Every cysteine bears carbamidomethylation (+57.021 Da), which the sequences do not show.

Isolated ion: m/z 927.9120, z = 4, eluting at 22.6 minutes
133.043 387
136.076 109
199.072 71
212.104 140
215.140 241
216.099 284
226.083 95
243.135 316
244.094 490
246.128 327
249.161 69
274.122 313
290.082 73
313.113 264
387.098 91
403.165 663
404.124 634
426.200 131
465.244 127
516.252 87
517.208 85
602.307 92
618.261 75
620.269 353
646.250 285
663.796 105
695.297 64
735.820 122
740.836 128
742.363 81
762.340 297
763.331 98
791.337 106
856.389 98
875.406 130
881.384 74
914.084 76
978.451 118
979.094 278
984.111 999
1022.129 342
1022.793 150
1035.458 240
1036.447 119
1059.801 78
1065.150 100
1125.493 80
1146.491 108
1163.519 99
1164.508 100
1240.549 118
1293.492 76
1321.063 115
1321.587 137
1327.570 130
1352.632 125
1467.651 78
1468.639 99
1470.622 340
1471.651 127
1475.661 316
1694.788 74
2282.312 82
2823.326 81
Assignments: y(4) 465.244 | y(5) 602.307 | y(6) 762.340 | y(7) 875.406 | y(8) 1035.458 | y(9) 1163.519 | y(10)++ 663.796 | y(12) 1470.622 | y(12)++ 735.820 | y(21)++ 1240.549 | y(25)++ 1475.661 | y(25)+++ 984.111 | b(2) 244.094 | b(3) 404.124 | b(4) 517.208 | b(5) 646.250 | b(7) 856.389 | y(9)-NH3 1146.491 | y(13)-NH3++ 791.337 | b(2)-H2O 226.083 | b(3)-NH3 387.098 | a(2) 216.099 | a(5) 618.261 | internal-PN 212.104 | internal-LE-CO 215.140 | internal-LE 243.135 | internal-CL-CO 246.128 | internal-CL 274.122 | internal-EC 290.082 | internal-ECL 403.165 | internal-CLEI 516.252 | internal-PNVCSH 695.297 | Imm-C(cam) 133.043 | Imm-Y 136.076
Proposed peptides:
1) NECLEIPNVCSHGLCVDLQGSYQCICHNGFK (prob. 99%)
PTMs: only the fixed ones; Elemental formula: C154H238N46O51S5; Bonds covered: 15 of 30; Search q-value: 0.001; Taxon: Homo sapiens

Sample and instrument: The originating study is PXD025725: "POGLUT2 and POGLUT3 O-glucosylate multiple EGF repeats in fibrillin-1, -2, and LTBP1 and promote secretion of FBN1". The sample is from Homo sapiens. Sample details: strain: HEK293T; material: recombinant protein purified from conditioned medium; genotype: wild type; protein: FBN2 C-terminal fragment. Peptides were generated by digestion with trypsin. Spectra were acquired by HCD fragmentation; the instrument was Q Exactive.